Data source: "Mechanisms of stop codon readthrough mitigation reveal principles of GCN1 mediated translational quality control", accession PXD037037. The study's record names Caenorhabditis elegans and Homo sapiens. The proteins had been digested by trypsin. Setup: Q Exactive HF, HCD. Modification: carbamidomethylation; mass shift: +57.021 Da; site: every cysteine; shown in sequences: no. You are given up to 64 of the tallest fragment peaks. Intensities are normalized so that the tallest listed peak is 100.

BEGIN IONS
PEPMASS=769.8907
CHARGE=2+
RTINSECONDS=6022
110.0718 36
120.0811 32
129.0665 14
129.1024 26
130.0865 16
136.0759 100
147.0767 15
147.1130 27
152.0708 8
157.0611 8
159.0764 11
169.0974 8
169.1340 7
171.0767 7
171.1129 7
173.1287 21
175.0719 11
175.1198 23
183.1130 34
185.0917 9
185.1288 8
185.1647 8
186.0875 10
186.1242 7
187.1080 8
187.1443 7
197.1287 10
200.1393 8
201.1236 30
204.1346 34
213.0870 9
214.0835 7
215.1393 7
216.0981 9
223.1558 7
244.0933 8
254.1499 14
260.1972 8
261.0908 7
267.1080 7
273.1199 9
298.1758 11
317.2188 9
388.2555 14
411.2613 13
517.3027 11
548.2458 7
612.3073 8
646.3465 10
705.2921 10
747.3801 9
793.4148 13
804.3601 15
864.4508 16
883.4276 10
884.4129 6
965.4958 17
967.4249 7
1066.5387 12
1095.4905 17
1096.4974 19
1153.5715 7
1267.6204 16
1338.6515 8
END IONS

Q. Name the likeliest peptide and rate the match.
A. LSAGGSTTAFEEAIGK
Probability correct: 99%

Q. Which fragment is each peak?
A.
m/z 204.1346: y2
m/z 183.1130: b2-H2O
m/z 120.0811: imm F
m/z 201.1236: b2
m/z 147.1130: y1
m/z 129.1024: y1-H2O
m/z 173.1287: a2
m/z 965.4958: y9
m/z 864.4508: y8
m/z 130.0865: y1-NH3
m/z 1267.6204: y13
m/z 254.1499: b3-H2O
m/z 388.2555: y4
m/z 793.4148: y7
m/z 1066.5387: y10
m/z 517.3027: y5
m/z 186.0875: internal-AGG
m/z 646.3465: y6
m/z 216.0981: internal-SAG
m/z 273.1199: internal-SAGG
m/z 317.2188: y3
m/z 187.1080: y2-NH3
m/z 1338.6515: y14
m/z 186.1242: y2-H2O
m/z 1153.5715: y11